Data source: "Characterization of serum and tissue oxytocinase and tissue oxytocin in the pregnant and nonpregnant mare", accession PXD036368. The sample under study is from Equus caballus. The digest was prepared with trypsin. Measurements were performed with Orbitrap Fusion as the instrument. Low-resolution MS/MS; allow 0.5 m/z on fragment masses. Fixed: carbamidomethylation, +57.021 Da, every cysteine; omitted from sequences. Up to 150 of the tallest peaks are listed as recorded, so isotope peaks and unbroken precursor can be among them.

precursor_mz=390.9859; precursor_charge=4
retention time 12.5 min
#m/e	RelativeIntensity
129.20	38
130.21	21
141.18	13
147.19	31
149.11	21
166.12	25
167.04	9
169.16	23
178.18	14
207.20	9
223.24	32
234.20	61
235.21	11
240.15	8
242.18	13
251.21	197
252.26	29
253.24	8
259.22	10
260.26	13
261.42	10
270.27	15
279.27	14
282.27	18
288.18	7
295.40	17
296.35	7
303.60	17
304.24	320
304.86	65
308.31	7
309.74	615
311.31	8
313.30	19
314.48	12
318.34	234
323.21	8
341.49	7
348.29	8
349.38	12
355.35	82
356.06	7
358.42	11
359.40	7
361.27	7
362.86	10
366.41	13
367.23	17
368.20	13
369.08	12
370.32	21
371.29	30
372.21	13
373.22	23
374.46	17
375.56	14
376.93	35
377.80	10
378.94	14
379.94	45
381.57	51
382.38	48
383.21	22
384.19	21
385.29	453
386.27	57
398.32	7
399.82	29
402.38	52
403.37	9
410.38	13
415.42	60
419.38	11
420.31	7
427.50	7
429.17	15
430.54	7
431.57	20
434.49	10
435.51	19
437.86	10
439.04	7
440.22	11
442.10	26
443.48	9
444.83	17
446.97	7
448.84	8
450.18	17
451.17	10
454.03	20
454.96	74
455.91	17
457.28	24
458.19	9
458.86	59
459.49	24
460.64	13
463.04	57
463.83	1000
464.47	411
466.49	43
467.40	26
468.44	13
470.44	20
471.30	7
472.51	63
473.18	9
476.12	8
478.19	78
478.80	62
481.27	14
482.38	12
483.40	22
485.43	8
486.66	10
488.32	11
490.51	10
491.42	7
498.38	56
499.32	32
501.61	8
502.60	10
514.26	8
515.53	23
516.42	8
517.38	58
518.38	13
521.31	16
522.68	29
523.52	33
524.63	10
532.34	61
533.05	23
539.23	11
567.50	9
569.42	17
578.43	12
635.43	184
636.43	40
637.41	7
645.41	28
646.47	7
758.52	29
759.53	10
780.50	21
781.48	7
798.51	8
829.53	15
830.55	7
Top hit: LRDLHPALKEQLK - very strong
PTMs: none; Formula: C70H121N21O19; Monoisotopic mass: 1559.9148 Da; Mass error: -0.2 ppm; Bond coverage: 8 of 12; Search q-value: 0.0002; Source protein: UDP-glucose ceramide glucosyltransferase-like 1 (UGGT1, A0A3Q2GVI2); Position in protein: 335-347; Order not fixed by the main ion series: L1-D3, E10-L12
Peak labels: y8²⁺ (463.83); y8³⁺ (309.74); b3 (385.29); b5²⁺ (318.34); b5 (635.43); y9³⁺ (355.35); y9²⁺ (532.34); y7²⁺ (415.42); b8²⁺ (458.86); y4 (517.38); b3 iso1 (386.27); b4 (498.38); y6²⁺ (379.94); b5 iso1 (636.43); y1 (147.19); y6 (758.52); y5 (645.41); y4 iso1 (518.38); y6 iso1 (759.53); y5 iso1 (646.47)